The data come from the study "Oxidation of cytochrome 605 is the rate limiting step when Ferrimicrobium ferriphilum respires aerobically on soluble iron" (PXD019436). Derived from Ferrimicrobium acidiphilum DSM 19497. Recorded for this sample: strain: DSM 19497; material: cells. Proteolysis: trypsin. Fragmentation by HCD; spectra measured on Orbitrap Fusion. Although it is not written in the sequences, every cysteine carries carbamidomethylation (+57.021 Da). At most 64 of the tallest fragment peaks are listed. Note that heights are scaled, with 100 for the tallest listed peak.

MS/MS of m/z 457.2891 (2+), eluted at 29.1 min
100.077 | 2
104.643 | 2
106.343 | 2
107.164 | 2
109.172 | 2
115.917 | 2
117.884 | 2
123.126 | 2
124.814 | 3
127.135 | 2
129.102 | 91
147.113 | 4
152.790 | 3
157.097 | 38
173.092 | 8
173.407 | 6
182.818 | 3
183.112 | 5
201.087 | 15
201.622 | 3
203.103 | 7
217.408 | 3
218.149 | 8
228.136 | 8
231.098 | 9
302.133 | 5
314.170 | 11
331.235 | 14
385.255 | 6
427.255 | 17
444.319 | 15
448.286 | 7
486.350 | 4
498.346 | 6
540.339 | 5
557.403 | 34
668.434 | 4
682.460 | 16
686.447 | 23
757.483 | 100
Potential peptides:
1) GVAEIIIAK, probability 99%
Formula: C42H76N10O12
Theoretical neutral mass: 912.5644 Da
Precursor mass error: -0.8 ppm
Matched intensity: 80%
Bond coverage: 7 of 8
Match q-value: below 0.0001
From protein: Replicative DNA helicase (dnaB, A0A0D8FY36)
Order not shown by the fragments: G1-V2
Annotation:
757.483  y(7)
129.102  a(2)
157.097  b(2)
557.403  y(5)
686.447  y(6)
427.255  int. AEII
201.087  int. AE
444.319  y(4)
331.235  y(3)
314.170  int. AEI
218.149  y(2)
228.136  b(3)
173.092  int. AE-CO
448.286  p-H2O 2+
668.434  y(6)-H2O
147.113  y(1)